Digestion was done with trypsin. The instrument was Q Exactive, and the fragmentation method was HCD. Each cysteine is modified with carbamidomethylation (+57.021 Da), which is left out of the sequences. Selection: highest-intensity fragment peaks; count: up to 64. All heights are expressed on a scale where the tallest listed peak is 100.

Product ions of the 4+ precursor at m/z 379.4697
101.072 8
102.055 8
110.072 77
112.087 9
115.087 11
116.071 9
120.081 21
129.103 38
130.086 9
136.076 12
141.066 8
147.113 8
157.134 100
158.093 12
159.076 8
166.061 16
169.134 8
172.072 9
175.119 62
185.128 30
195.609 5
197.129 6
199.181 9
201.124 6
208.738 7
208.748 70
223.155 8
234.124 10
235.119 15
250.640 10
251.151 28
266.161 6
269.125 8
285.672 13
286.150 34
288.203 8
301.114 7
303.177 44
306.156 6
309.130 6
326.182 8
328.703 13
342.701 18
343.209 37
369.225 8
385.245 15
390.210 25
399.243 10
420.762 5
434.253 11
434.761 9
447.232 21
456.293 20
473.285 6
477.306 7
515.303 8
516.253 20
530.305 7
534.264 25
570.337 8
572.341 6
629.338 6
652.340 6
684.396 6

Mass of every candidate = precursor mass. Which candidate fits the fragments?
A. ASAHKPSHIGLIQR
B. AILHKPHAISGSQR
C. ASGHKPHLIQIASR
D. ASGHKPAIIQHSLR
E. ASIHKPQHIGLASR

Answer: B
Matched ions (b and y): 3 for A, 9 for B, 2 for C, 3 for D and 2 for E.

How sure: 0.99
Peaks accounted for: {"101.072": "imm(Q)", "110.072": "imm(H)", "112.087": "imm(R-NH3)", "157.134": "a2", "158.093": "y1-NH3", "175.119": "y1", "185.128": "b2", "195.609": "y3 2+", "201.124": "internal IS", "223.155": "internal LH-CO", "235.119": "internal PH", "251.151": "internal LH", "266.161": "internal HK", "286.150": "y2-NH3", "303.177": "y2", "306.156": "internal PHA", "390.210": "y3", "399.243": "b7 2+", "434.253": "internal KPHA", "434.761": "b8 2+", "447.232": "y4", "516.253": "y5-H2O", "534.264": "y5", "629.338": "y6-H2O"}